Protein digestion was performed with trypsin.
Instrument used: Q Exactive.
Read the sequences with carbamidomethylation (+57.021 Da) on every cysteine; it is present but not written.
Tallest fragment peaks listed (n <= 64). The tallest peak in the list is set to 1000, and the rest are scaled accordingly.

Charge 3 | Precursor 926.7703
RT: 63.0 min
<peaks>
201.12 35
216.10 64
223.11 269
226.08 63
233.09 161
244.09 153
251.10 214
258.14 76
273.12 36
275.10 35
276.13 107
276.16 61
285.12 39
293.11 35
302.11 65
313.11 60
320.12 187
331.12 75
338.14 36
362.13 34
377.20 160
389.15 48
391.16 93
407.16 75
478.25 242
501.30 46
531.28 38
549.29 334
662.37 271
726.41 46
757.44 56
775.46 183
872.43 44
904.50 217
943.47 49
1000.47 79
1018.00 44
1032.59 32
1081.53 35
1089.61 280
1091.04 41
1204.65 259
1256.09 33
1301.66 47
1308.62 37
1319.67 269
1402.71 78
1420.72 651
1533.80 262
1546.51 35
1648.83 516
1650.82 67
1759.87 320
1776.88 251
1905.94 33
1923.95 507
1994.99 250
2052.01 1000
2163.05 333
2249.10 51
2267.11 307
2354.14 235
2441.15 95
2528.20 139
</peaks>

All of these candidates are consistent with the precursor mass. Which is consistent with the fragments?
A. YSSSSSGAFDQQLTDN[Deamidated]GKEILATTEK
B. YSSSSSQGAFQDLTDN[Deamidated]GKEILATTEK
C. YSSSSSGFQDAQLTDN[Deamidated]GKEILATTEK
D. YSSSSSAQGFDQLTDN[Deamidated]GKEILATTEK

(B)

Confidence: secure, 99%
Ions assigned: 216.10 -> internal SQ | 223.11 -> a2 | 233.09 -> b2-H2O | 244.09 -> internal QD | 251.10 -> b2 | 258.14 -> y2-H2O | 273.12 -> internal SQG | 276.13 -> internal FQ | 276.16 -> y2 | 320.12 -> b3-H2O | 338.14 -> b3 | 377.20 -> y3 | 391.16 -> internal FQD | 407.16 -> b4-H2O | 478.25 -> y4 | 531.28 -> y5-H2O | 549.29 -> y5 | 662.37 -> y6 | 757.44 -> y7-H2O | 775.46 -> y7 | 904.50 -> y8 | 1018.00 -> y19-NH3++ | 1032.59 -> y9 | 1081.53 -> y20-H2O++ | 1089.61 -> y10 | 1204.65 -> y11 | 1256.09 -> y24-NH3++ | 1301.66 -> y12-H2O | 1319.67 -> y12 | 1402.71 -> y13-H2O | 1420.72 -> y13 | 1533.80 -> y14 | 1648.83 -> y15 | 1759.87 -> y16-NH3 | 1776.88 -> y16 | 1905.94 -> y17-H2O | 1923.95 -> y17 | 1994.99 -> y18 | 2052.01 -> y19 | 2163.05 -> y20-NH3 | 2249.10 -> y21-H2O | 2267.11 -> y21 | 2354.14 -> y22 | 2441.15 -> y23 | 2528.20 -> y24